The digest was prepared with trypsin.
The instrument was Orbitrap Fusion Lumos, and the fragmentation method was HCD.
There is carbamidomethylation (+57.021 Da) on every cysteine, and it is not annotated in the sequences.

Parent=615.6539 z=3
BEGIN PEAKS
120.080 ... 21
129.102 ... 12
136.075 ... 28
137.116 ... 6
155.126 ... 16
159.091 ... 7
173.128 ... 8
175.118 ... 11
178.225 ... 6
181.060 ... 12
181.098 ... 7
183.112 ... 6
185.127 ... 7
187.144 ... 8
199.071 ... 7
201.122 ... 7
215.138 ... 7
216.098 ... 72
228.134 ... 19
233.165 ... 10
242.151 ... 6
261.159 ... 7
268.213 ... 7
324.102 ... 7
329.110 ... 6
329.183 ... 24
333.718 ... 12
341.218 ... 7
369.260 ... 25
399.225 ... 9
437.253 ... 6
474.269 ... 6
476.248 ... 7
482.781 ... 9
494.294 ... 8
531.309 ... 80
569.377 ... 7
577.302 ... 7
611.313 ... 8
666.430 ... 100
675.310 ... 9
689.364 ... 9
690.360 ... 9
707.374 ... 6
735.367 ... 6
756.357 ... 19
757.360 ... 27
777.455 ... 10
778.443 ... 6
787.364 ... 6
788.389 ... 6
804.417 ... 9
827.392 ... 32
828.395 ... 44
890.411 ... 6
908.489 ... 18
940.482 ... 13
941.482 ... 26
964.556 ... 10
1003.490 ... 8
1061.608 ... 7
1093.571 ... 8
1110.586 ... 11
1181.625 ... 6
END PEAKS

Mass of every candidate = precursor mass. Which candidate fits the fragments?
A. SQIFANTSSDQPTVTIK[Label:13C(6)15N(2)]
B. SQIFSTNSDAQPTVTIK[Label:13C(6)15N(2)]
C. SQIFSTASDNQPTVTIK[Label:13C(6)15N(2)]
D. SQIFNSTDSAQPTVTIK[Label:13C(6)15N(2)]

C, that is, SQIFSTASDNQPTVTIK[Label:13C(6)15N(2)]. A count of matched b and y ions gives 9 for A, 10 for B, 12 for C and 9 for D.

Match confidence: confident
Peak assignments:
155.126 → y1
268.213 → y2
369.260 → y3
569.377 → y5
666.430 → y6
333.718 → y6^2
1110.586 → y10
1181.625 → y11
216.098 → b2
329.183 → b3
476.248 → b4
735.367 → b7
137.116 → y1-18
777.455 → y7-17
1093.571 → y10-17
199.071 → b2-17
707.374 → a7
399.225 → internal-PTVT
120.080 → immonium F